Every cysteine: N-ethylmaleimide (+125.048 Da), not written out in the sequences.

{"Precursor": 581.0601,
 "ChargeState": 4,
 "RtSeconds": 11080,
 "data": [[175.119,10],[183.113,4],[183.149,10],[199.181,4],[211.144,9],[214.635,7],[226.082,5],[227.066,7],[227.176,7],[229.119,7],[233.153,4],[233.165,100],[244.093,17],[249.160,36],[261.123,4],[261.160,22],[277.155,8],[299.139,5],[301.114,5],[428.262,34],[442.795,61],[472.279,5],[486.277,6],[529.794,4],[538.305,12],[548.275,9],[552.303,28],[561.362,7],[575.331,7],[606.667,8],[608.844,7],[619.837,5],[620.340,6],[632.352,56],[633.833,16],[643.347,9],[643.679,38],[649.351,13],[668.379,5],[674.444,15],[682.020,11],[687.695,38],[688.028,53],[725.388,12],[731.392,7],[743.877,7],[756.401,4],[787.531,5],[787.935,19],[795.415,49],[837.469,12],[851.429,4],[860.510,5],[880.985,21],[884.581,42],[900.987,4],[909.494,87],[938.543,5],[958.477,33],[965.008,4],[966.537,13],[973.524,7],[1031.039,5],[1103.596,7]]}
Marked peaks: 175.12 (y1 +R) | 428.26 (y4 +PVG) | 214.64 (y4²⁺) | 575.33 (y5 +F) | 632.35 (y6 +G) | 795.42 (y7 +Y) | 958.48 (y8 +Y) | 548.28 (y9²⁺ +H) | 731.39 (y12²⁺ +RPL) | 787.94 (y13²⁺ +L) | 837.47 (y14²⁺ +V) | 880.99 (y15²⁺ +S) | 909.49 (y16²⁺ +G) | 606.67 (y16³⁺) | 973.52 (y17²⁺ +Q) | 649.35 (y17³⁺) | 1031.04 (y18²⁺ +D) | 687.70 (y18³⁺) | 725.39 (y19³⁺ +L) | 261.16 (b2 +FL) | 900.99 (y16-NH3²⁺) | 965.01 (y17-NH3²⁺) | 233.17 (a2) | 183.15 (internal PL-CO) | 211.14 (internal PL) | 229.12 (internal LD) | 244.09 (internal DQ) | 301.11 (internal DQG) | 688.03 (y18³⁺ iso1)
Suggested sequence: FLDQGSVLRPLHYYGFPVGR (99%)
Molecular formula: C110H161N29O27 | Theoretical neutral mass: 2320.2117 Da | Precursor mass error: -0.2 ppm | Observed mass: 2320.211 Da | Residues the ladder does not order: R9-L11, P17-G19

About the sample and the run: The origin of the sample is Drosophila melanogaster. Sample details: strain: S2R+; material: cells; genotype: control knockdown (lacZ dsRNA). The proteins were cleaved with trypsin. MS instrument: Q Exactive Plus | fragmentation: HCD.